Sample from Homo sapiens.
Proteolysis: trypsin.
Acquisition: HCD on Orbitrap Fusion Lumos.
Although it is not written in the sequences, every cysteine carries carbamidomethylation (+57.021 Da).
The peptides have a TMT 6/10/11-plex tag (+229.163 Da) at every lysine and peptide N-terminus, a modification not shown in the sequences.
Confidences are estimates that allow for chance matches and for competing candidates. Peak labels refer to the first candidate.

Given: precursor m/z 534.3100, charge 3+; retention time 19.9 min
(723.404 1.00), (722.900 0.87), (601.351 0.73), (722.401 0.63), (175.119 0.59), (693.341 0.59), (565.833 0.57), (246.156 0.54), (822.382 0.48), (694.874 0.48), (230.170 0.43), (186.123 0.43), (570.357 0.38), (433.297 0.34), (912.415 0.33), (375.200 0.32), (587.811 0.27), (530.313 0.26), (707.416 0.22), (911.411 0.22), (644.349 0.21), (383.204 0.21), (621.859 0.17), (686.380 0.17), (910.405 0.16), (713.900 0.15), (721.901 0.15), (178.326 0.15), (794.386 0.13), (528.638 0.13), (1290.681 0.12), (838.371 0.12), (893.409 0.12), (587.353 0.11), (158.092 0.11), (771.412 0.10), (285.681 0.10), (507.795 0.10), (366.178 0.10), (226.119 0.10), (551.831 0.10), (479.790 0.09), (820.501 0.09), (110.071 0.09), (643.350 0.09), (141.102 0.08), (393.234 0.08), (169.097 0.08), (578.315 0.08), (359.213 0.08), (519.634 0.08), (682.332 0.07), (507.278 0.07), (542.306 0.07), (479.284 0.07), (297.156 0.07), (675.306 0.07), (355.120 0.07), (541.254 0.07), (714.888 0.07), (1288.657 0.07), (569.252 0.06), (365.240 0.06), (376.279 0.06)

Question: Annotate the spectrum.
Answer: y1+ = 175.12 | y5+ = 542.31 | y6+ = 643.35 | y8+ = 771.41 | y10++ = 621.86 | b1+ = 359.21 | b5++ = 479.79 | b6++ = 530.31 | b7++ = 565.83 | b8++ = 601.35 | b10++ = 713.90 | y1-NH3+ = 158.09 | y3-NH3+ = 383.20 | prec-NH3+++ = 528.64 | int(APQ) = 297.16 | intact tag = 230.17

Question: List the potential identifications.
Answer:
1. ENKGATAAPQR [99%]
Apparently also in the isolation window: YNADEAR, 2+, precursor 534.27. Ions: y2+ = 246.16 | y3+ = 375.20 | b2+ = 507.28 | b3+ = 578.32 | y6+ = 675.31 | b4+ = 693.34 | b5+ = 822.38